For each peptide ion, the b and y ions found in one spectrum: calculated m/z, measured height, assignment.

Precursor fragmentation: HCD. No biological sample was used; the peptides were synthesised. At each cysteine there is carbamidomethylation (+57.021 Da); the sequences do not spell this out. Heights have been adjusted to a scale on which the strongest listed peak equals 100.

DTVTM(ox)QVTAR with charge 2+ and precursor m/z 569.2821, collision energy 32
175.1190	17 y1
217.0819	44 b2
246.1561	12 y2
316.1503	6 b3
347.2037	47 y3
361.1867	9 y6^2+
411.7105	25 y7^2+
417.1980	9 b4
446.2722	34 y4
461.2448	5 y8^2+
564.2334	2 b5
574.3307	74 y5
721.3661	48 y6
822.4138	100 y7
921.4822	18 y8

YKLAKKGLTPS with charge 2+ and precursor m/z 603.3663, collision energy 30
203.1026	100 y2
292.1656	30 b2
304.1503	10 y3
405.2496	13 b3
457.7871	8 y9^2+
476.2867	4 b4
502.3186	13 b9^2+
521.8346	18 y10^2+
550.8450	10 b10^2+
602.3508	7 y6
604.3817	4 b5
730.4457	11 y7
732.4767	3 b6
801.4828	22 y8
902.5822	12 b8
914.5670	54 y9
1003.6299	49 b9

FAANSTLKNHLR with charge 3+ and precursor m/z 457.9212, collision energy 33
175.1190	36 y1
219.1128	44 b2
288.2030	19 y2
290.1499	2 b3
334.2036	7 y5^2+
390.7456	11 y6^2+
425.2619	20 y3
441.2694	17 y7^2+
484.7854	42 y8^2+
539.3049	66 y4
541.8069	40 y9^2+
577.3254	100 y10^2+
599.3224	2 b11^2+
612.8440	84 y11^2+
667.3998	64 y5
780.4839	44 y6
881.5316	29 y7
968.5636	32 y8
1082.6066	8 y9

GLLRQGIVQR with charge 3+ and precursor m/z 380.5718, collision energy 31
171.1128	5 b2
175.1190	16 y1
201.6266	1 y3^2+
303.1775	13 y2
402.2459	36 y3
428.7592	13 y7^2+
440.2980	3 b4
485.3012	100 y8^2+
515.3300	3 y4
568.3566	7 b5
572.3515	7 y5
625.3780	13 b6
700.4100	8 y6
738.4621	2 b7

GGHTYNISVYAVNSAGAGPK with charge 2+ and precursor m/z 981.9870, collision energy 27
244.1656	10 y2
252.1091	37 b3
301.1870	18 y3
353.1568	43 b4
372.2242	7 y4
429.2456	20 y5
500.2827	11 y6
516.2201	27 b5
587.3148	11 y7
630.2631	31 b6
701.3577	26 y8
743.3471	64 b7
800.4261	17 y9
830.3792	11 b8
871.4632	31 y10
924.9656	22 y18^2+
929.4476	17 b9
953.4763	1 y19^2+
1034.5265	65 y11
1092.5109	12 b10
1133.5950	25 y12
1163.5480	9 b11
1220.6270	100 y13
1262.6165	7 b12
1333.7111	22 y14
1376.6593	2 b13
1447.7540	30 y15
1534.7285	2 b15
1591.7500	1 b16
1610.8173	25 y16
1662.7871	4 b17
1711.8650	12 y17
1719.8085	2 b18

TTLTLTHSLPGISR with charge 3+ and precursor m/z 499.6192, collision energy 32
203.1026	31 b2
262.1510	4 y2
265.1583	27 y5^2+
316.1867	5 b3
375.2350	2 y3
417.2344	2 b4
428.2322	1 b8^2+
432.2565	14 y4
433.7458	34 y8^2+
484.2696	28 y9^2+
484.7742	10 b9^2+
529.3093	100 y5
530.3184	17 b5
540.8116	17 y10^2+
591.3355	49 y11^2+
642.3933	20 y6
647.8775	63 y12^2+
698.4014	13 y13^2+
729.4254	51 y7
855.4570	3 b8
866.4843	28 y8
967.5320	18 y9
968.5411	8 b9
1080.6160	5 y10
1181.6637	1 y11

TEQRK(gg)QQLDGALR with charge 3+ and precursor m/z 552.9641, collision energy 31
175.1190	11 y1
231.0975	30 b2
288.2030	3 y2
359.1561	3 b3
359.2401	2 y3
379.2012	5 b5^2+
386.7192	2 y7^2+
416.2616	53 y4
443.2305	16 b6^2+
450.7485	2 y8^2+
507.2598	20 b7^2+
531.2885	89 y5
563.8018	9 b8^2+
571.8174	2 y9^2+
621.3153	5 b9^2+
644.3726	56 y6
649.8680	22 y10^2+
713.8973	100 y11^2+
757.3951	5 b5
772.4312	36 y7
778.4186	12 y12^2+
885.4537	7 b6
900.4897	5 y8
1013.5123	2 b7

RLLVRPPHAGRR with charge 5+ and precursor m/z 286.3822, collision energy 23
175.1190	12 y1
194.6244	2 y3^2+
213.4869	2 b5^3+
230.1430	66 y4^2+
264.1526	5 y7^3+
270.1924	45 b2
298.6724	32 y5^2+
316.1862	20 y8^3+
319.7267	40 b5^2+
323.8750	4 b8^3+
347.1988	9 y6^2+
349.2090	100 y9^3+
368.2531	43 b6^2+
383.2765	12 b3
386.9037	18 y10^3+
388.2415	4 y3
395.7252	21 y7^2+
416.7794	25 b7^2+
424.5984	2 y11^3+
459.2786	7 y4
482.3449	4 b4
485.3089	1 b8^2+
638.4460	1 b5

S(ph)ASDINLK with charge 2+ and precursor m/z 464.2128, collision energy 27
147.1128	84 y1
239.0428	15 b2
244.1656	5 y4^2+
260.1969	32 y2
374.2398	48 y3
487.3239	80 y4
602.3508	52 y5
689.3828	100 y6
760.4199	11 y7

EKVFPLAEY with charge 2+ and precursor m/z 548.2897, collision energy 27
182.0812	100 y1
258.1448	8 b2
301.1708	2 b5^2+
311.1237	17 y2
357.2133	11 b3
357.7129	2 b6^2+
382.1609	10 y3
393.2314	6 b7^2+
457.7527	4 b8^2+
495.2449	2 y4
504.2816	35 b4
592.2977	67 y5
601.3344	3 b5
714.4185	20 b6
739.3661	6 y6
785.4556	43 b7
914.4982	49 b8

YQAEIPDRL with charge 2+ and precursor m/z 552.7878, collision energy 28
132.1019	1 y1
288.2030	5 y2
292.1292	36 b2
363.1663	9 b3
471.2562	2 y8^2+
492.2089	7 b4
500.2827	40 y4
605.2930	1 b5
613.3668	20 y5
742.4094	21 y6
813.4465	100 y7
941.5051	3 y8

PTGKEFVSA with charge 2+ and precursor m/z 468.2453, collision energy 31
177.0870	100 y2
199.1077	26 b2
256.1292	4 b3
276.1554	2 y3
330.6712	15 b6^2+
380.2054	12 b7^2+
384.2242	18 b4
423.2238	2 y4
423.7214	9 b8^2+
513.2667	16 b5
660.3351	34 b6
680.3614	4 y6
737.3828	24 y7
759.4036	32 b7
838.4305	38 y8

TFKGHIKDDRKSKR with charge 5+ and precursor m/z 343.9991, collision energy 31
175.1190	50 y1
195.6266	5 y3^2+
225.4855	12 y5^3+
259.6741	6 y4^2+
263.8279	66 y6^3+
303.2139	9 y2
337.7246	30 y5^2+
382.5632	4 y9^3+
390.2459	27 y3
395.2381	100 y6^2+
406.7425	4 b7^2+
428.2495	11 y10^3+
447.2566	37 y11^3+
452.7516	49 y7^2+
489.9549	17 y12^3+
516.7991	53 y8^2+
518.3409	10 y4
571.2987	4 b5
573.3411	44 y9^2+
670.3813	17 y11^2+

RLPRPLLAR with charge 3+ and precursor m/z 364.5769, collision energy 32
175.1190	50 y1
246.1561	17 y2
262.1768	47 b4^2+
270.1924	57 b2
285.1921	14 y5^2+
310.7032	3 b5^2+
359.2401	96 y3
363.2427	2 y6^2+
367.2452	27 b3
411.7690	60 y7^2+
423.7873	19 b7^2+
459.3058	17 b8^2+
468.3111	54 y8^2+
472.3242	34 y4
523.3463	1 b4
569.3770	100 y5